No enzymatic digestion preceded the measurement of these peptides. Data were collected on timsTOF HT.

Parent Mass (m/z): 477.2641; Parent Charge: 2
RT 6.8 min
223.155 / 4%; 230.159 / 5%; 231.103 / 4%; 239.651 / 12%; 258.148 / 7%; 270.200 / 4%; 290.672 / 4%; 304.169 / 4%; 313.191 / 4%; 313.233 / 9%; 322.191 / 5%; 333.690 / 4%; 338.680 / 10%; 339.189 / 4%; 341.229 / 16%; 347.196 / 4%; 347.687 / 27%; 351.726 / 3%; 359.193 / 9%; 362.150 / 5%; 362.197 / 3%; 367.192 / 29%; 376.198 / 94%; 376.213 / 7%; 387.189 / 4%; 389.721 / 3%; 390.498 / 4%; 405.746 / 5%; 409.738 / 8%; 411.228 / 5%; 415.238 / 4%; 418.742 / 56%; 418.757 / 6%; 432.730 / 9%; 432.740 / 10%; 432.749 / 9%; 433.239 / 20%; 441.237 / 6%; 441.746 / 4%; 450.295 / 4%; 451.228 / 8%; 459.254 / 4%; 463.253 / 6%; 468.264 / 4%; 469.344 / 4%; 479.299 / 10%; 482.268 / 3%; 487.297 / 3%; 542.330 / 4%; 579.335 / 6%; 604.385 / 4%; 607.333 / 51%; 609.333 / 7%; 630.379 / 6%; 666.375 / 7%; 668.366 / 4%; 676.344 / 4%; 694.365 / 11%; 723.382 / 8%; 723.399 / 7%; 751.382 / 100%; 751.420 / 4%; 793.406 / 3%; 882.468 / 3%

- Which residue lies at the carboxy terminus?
  The residue is alanine (A).

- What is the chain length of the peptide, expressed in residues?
  Number of residues: 9.

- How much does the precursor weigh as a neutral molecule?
  Result 952.514 Da; calc: (m/z − 1.00728) × 2.

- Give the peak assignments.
  239.651 [b4 2+], 258.148 [internal-SGL], 304.169 [b5 2+], 313.233 [a3], 322.191 [internal-LAH], 338.680 [b6-H2O 2+], 341.229 [b3], 347.196 [y4], 347.687 [b6 2+], 367.192 [b7-H2O 2+], 376.198 [b7 2+], 387.189 [internal-ESGL], 432.740 [b8 2+], 468.264 [precursor-H2O 2+], 579.335 [a5], 607.333 [b5], 666.375 [a6], 676.344 [b6-H2O], 694.365 [b6], 751.382 [b7]

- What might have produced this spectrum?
  RLAHESGLA
Chance of being right: 0.98

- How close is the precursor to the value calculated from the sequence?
  The theoretical value, m/z 477.2618, yields a relative error of +4.8 ppm.